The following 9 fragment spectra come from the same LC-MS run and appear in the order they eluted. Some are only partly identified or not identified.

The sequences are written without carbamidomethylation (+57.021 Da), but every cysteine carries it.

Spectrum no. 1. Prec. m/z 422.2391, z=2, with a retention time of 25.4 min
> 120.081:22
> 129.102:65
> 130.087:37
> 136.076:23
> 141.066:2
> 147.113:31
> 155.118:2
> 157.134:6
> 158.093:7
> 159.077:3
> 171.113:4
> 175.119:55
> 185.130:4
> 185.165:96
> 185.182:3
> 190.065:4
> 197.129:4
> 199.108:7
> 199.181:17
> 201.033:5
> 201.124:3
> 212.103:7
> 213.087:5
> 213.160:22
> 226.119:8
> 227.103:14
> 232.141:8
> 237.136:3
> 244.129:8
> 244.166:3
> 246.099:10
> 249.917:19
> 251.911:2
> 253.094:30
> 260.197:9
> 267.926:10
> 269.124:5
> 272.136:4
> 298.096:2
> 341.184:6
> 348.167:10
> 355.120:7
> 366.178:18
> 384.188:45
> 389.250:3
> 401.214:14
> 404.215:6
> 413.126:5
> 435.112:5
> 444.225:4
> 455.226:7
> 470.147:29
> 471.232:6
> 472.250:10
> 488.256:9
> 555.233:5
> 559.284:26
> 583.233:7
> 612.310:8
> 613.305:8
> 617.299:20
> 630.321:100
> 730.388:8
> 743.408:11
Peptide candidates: {"VIASAPER as its M+1 isotope": "90%"}
Observed mass: 842.464 Da (M+1 peak); Residues the ladder does not order: P6-E7
Peak assignments: 175.119 -> y1+; 401.214 -> y3+; 472.250 -> y4+; 559.284 -> y5+; 630.321 -> y6+; 743.408 -> y7+; 213.160 -> b2+; 158.093 -> y1-NH3+; 384.188 -> y3-NH3+; 455.226 -> y4-NH3+; 612.310 -> y6-H2O+; 185.165 -> a2+; 141.066 -> internal-AS-H2O; 157.134 -> internal-IA-CO; 159.077 -> internal-AS; 185.130 -> internal-IA; 199.108 -> internal-PE-CO; 227.103 -> internal-PE

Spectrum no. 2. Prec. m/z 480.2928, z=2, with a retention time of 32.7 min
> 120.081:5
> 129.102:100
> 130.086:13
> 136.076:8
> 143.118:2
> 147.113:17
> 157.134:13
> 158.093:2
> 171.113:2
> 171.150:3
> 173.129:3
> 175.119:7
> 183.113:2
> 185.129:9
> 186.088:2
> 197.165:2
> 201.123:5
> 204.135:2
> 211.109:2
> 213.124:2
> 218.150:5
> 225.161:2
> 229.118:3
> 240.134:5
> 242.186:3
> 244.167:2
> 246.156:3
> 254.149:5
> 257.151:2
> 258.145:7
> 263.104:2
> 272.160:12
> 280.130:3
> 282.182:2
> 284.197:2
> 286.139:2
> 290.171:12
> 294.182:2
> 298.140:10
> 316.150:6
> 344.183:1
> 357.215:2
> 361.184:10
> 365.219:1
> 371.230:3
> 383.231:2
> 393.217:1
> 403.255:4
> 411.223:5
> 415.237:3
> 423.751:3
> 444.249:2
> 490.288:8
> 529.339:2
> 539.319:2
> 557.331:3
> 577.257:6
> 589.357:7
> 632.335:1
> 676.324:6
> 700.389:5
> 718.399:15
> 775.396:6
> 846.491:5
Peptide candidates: {"IKEVSIE(+14.02)K": "90%"}
Observed mass: 958.571 Da; Residues the ladder does not order: none
Peak assignments: 147.113 -> y1+; 290.171 -> y2+; 403.255 -> y3+; 490.288 -> y4+; 589.357 -> y5+; 718.399 -> y6+; 846.491 -> y7+; 423.751 -> y7++; 242.186 -> b2+; 371.230 -> b3+; 557.331 -> b5+; 129.102 -> y1-H2O+; 130.086 -> y1-NH3+; 272.160 -> y2-H2O+; 700.389 -> y6-H2O+; 415.237 -> y7-NH3++; 225.161 -> b2-NH3+; 539.319 -> b5-H2O+; 529.339 -> a5+; 298.140 -> internal-EVS-H2O; 316.150 -> internal-EVS; 344.183 -> internal-SIE(+14.02); 357.215 -> internal-KEV; 444.249 -> internal-KEVS

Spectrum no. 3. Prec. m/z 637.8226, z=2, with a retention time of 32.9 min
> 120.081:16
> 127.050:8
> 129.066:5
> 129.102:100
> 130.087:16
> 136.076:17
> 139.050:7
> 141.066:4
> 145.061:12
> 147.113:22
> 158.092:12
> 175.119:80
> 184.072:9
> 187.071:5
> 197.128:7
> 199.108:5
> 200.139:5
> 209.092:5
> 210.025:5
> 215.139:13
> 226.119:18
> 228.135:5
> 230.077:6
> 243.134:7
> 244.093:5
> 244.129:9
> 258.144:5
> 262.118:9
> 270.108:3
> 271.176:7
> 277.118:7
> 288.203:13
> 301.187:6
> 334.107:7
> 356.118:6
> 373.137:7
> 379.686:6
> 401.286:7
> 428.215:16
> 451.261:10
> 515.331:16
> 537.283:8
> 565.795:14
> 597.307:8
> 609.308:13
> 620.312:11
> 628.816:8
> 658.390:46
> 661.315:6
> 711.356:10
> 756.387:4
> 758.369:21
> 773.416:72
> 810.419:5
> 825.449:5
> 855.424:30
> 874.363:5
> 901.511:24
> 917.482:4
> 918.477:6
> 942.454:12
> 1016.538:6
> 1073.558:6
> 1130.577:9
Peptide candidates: {"GSGGDKDE(+14.02)NILR": "90%"}
Observed mass: 1273.631 Da; Residues the ladder does not order: none
Peak assignments: 175.119 -> y1+; 288.203 -> y2+; 401.286 -> y3+; 515.331 -> y4+; 658.390 -> y5+; 773.416 -> y6+; 901.511 -> y7+; 451.261 -> y7++; 1016.538 -> y8+; 1073.558 -> y9+; 537.283 -> y9++; 1130.577 -> y10+; 565.795 -> y10++; 609.308 -> y11++; 145.061 -> b2+; 874.363 -> b9+; 158.092 -> y1-NH3+; 271.176 -> y2-NH3+; 756.387 -> y6-NH3+; 127.050 -> b2-H2O+; 184.072 -> b3-H2O+; 356.118 -> b5-H2O+; 628.816 -> p-H2O++; 200.139 -> internal-NI-CO; 228.135 -> internal-NI; 230.077 -> internal-GGD; 244.129 -> internal-DK; 373.137 -> internal-DE(+14.02)N

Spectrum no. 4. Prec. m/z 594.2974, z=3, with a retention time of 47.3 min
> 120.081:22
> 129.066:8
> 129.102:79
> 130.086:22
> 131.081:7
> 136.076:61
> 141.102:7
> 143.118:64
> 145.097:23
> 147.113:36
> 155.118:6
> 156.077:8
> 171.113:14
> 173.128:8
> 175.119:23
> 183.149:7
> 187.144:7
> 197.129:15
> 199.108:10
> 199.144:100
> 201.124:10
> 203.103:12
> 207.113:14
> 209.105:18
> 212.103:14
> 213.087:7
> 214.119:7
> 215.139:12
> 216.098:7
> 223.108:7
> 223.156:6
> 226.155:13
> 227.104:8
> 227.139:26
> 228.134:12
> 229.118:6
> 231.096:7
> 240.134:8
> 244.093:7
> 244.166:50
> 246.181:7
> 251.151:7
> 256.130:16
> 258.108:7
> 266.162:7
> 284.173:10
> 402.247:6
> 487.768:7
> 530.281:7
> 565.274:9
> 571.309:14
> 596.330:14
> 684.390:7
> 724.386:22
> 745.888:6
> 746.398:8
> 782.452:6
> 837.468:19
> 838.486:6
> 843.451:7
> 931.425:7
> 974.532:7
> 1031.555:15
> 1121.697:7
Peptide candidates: {"AHAGIDIGDTEIGM(+15.99)HVK as its M+1 isotope": "65%", "KPAMEGRTM(+15.99)SMTLSPK": "10%"}
Observed mass: 1779.870 Da (M+1 peak)
Peak assignments, taking the likeliest candidate: 147.113 -> y1+; 246.181 -> y2+; 530.281 -> y4+; 209.105 -> b2+; 565.274 -> b6+; 129.102 -> y1-H2O+; 130.086 -> y1-NH3+

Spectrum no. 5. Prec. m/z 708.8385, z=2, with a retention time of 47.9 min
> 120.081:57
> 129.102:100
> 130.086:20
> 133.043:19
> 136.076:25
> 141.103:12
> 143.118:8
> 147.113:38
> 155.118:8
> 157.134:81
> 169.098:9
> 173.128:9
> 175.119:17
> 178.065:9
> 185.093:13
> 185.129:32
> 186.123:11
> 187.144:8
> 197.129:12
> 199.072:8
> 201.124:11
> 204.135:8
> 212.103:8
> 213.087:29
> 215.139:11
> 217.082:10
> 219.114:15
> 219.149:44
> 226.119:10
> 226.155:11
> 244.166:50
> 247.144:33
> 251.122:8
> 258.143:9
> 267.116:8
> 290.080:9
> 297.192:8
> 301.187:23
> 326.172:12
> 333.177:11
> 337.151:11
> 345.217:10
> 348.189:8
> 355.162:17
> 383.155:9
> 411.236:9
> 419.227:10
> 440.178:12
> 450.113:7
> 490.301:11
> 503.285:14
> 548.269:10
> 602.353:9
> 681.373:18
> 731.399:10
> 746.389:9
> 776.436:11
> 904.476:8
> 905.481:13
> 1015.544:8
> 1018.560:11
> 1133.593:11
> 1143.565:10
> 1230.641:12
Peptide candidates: {"VFMYNNVEASNK as its M+1 isotope": "80%"}
Observed mass: 1415.662 Da (M+1 peak)
Peak assignments: 147.113 -> y1+; 348.189 -> y3+; 419.227 -> y4+; 548.269 -> y5+; 247.144 -> b2+; 129.102 -> y1-H2O+; 130.086 -> y1-NH3+; 219.149 -> a2+; 120.081 -> immonium F; 136.076 -> immonium Y

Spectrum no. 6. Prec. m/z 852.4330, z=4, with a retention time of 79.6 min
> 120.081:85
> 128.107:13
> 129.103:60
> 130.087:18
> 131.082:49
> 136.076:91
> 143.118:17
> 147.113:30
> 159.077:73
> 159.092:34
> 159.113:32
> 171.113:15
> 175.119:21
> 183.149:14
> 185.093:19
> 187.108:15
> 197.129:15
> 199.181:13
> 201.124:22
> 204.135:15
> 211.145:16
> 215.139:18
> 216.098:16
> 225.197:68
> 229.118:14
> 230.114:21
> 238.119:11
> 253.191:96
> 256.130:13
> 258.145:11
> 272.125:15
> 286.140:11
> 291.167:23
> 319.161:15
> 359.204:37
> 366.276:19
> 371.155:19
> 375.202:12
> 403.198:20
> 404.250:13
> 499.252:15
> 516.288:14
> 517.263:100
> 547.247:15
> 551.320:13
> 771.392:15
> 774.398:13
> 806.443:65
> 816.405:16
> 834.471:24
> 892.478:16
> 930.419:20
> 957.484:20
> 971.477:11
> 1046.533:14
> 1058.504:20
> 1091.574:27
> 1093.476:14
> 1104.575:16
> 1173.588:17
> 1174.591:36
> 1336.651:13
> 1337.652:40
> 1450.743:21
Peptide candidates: {"SAASGDTNFVEGLAFGVDFRLNHLLSAVPTGDK as its M+1 isotope": "50%", "SAASGDTNFVEGLAFGVDFRLN(+0.98)HLLSAVPTGDK": "5%"}
Observed mass: 3405.703 Da (M+1 peak)
Peak assignments, taking the likeliest candidate: 147.113 -> y1+; 319.161 -> y3+; 517.263 -> y5+; 774.398 -> y8+; 834.471 -> y15++; 159.077 -> b2+; 230.114 -> b3+; 129.103 -> y1-H2O+; 130.087 -> y1-NH3+; 499.252 -> y5-H2O+; 1450.743 -> y27-NH3++; 131.082 -> a2+; 216.098 -> internal-ASG; 238.119 -> internal-PTG-H2O; 256.130 -> internal-PTG; 258.145 -> internal-SAV; 272.125 -> internal-GVD; 286.140 -> internal-VEG; 371.155 -> internal-PTGD; 375.202 -> internal-AFGV; 120.081 -> immonium F

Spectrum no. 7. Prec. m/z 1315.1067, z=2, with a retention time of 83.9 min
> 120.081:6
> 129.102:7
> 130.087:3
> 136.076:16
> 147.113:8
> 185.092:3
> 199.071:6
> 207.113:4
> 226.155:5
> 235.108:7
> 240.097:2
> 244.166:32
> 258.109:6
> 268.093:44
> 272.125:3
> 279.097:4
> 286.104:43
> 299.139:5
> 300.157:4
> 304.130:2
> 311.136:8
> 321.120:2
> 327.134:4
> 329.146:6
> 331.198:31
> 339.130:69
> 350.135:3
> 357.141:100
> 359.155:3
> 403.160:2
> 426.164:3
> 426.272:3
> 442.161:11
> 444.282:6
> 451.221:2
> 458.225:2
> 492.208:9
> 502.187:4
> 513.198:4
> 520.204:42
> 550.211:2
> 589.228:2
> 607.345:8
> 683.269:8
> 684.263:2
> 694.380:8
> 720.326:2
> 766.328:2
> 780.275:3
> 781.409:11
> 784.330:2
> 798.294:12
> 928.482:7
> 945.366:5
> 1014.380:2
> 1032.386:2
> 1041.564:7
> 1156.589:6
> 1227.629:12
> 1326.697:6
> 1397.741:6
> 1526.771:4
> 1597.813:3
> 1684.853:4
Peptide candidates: {"(+26.02)-DGSAYYDFSAEAVADLFSSYLSPK": "90%"}
Observed mass: 2628.199 Da; Residues the ladder does not order: D1-G2
Peak assignments: 147.113 -> y1+; 244.166 -> y2+; 331.198 -> y3+; 444.282 -> y4+; 607.345 -> y5+; 694.380 -> y6+; 781.409 -> y7+; 928.482 -> y8+; 1041.564 -> y9+; 1156.589 -> y10+; 1227.629 -> y11+; 1326.697 -> y12+; 1397.741 -> y13+; 1526.771 -> y14+; 1597.813 -> y15+; 1684.853 -> y16+; 199.071 -> b2+; 286.104 -> b3+; 357.141 -> b4+; 520.204 -> b5+; 683.269 -> b6+; 798.294 -> b7+; 945.366 -> b8+; 1032.386 -> b9+; 129.102 -> y1-H2O+; 130.087 -> y1-NH3+; 226.155 -> y2-H2O+; 426.272 -> y4-H2O+; 268.093 -> b3-H2O+; 339.130 -> b4-H2O+; 1014.380 -> b9-H2O+; 258.109 -> a3+; 329.146 -> a4+; 492.208 -> a5+; 185.092 -> internal-SP; 207.113 -> internal-AY-CO; 235.108 -> internal-AY; 272.125 -> internal-AEA; 279.097 -> internal-YD; 299.139 -> internal-YY-CO; 300.157 -> internal-EAV; 327.134 -> internal-YY; 350.135 -> internal-DFS; 359.155 -> internal-SAEA; 426.164 -> internal-YDF; 442.161 -> internal-YYD; 451.221 -> internal-SSYL; 513.198 -> internal-AYYD; 589.228 -> internal-YYDF; 120.081 -> immonium F; 136.076 -> immonium Y

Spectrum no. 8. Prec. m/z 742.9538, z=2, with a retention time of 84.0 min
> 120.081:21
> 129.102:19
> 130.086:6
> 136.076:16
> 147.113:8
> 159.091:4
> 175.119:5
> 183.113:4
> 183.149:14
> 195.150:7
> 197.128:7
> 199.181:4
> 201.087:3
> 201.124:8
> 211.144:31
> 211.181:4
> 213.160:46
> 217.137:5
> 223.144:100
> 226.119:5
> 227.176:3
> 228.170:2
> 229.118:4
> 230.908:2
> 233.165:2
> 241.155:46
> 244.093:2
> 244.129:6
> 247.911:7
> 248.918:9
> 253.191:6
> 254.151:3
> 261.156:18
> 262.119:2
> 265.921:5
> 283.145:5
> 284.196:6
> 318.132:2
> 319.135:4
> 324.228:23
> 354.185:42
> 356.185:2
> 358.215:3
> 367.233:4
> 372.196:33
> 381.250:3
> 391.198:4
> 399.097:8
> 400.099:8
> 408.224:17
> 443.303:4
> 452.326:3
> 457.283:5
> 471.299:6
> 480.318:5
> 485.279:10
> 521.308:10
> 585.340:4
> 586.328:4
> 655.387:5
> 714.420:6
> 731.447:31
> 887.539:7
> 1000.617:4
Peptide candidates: {"(+26.02)-ITMLLGVPLLFNK": "90%"}
Observed mass: 1483.893 Da; Residues the ladder does not order: I1-T2, P8-L9
Peak assignments: 147.113 -> y1+; 261.156 -> y2+; 408.224 -> y3+; 521.308 -> y4+; 731.447 -> y6+; 887.539 -> y8+; 1000.617 -> y9+; 241.155 -> b2+; 372.196 -> b3+; 485.279 -> b4+; 655.387 -> b6+; 129.102 -> y1-H2O+; 130.086 -> y1-NH3+; 244.129 -> y2-NH3+; 391.198 -> y3-NH3+; 714.420 -> y6-NH3+; 223.144 -> b2-H2O+; 354.185 -> b3-H2O+; 213.160 -> a2+; 457.283 -> a4+; 183.149 -> internal-PL-CO; 197.128 -> internal-VP; 199.181 -> internal-LL-CO; 211.144 -> internal-PL; 227.176 -> internal-LL; 254.151 -> internal-GVP; 262.119 -> internal-FN; 284.196 -> internal-LLG; 324.228 -> internal-PLL; 358.215 -> internal-MLL; 367.233 -> internal-LGVP; 471.299 -> internal-PLLF; 585.340 -> internal-PLLFN; 120.081 -> immonium F

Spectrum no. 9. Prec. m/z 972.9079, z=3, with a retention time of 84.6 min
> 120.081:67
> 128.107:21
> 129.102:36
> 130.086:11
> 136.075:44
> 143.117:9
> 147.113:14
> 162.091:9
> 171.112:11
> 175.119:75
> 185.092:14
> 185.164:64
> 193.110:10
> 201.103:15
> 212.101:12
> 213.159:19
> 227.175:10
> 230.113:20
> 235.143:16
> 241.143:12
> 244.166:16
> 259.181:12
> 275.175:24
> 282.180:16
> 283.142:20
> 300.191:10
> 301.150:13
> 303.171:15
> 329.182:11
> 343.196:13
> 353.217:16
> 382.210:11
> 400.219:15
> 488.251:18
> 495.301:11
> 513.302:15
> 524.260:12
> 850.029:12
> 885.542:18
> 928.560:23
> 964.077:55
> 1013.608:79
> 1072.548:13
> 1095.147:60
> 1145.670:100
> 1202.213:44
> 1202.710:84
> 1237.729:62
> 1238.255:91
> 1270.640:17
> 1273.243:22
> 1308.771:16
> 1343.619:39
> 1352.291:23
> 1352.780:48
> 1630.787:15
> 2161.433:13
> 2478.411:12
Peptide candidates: {"VLSAAALTYVASALTAMANLLRLILISR as its M+1 isotope": "90%"}
Observed mass: 2915.702 Da (M+1 peak); Residues the ladder does not order: V1-L2, S12-S27
Peak assignments: 175.119 -> y1+; 928.560 -> y17++; 964.077 -> y18++; 1013.608 -> y19++; 1095.147 -> y20++; 1145.670 -> y21++; 1202.213 -> y22++; 1237.729 -> y23++; 1273.243 -> y24++; 1308.771 -> y25++; 1352.291 -> y26++; 213.159 -> b2+; 300.191 -> b3+; 513.302 -> b6+; 282.180 -> b3-H2O+; 353.217 -> b4-H2O+; 185.164 -> a2+; 143.117 -> internal-VA-CO; 171.112 -> internal-VA; 212.101 -> internal-SAA-H2O; 227.175 -> internal-LL; 230.113 -> internal-SAA; 301.150 -> internal-SAAA; 329.182 -> internal-VASA; 343.196 -> internal-LSAA; 136.075 -> immonium Y; 1202.710 -> y22++ isotope

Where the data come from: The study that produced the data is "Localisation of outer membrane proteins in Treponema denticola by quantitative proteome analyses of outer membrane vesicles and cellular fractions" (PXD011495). The sample was sourced from Treponema denticola ATCC 35405. Sample conditions: strain: ATCC 35405. The proteins had been digested by trypsin. Measured on Q Exactive (HCD).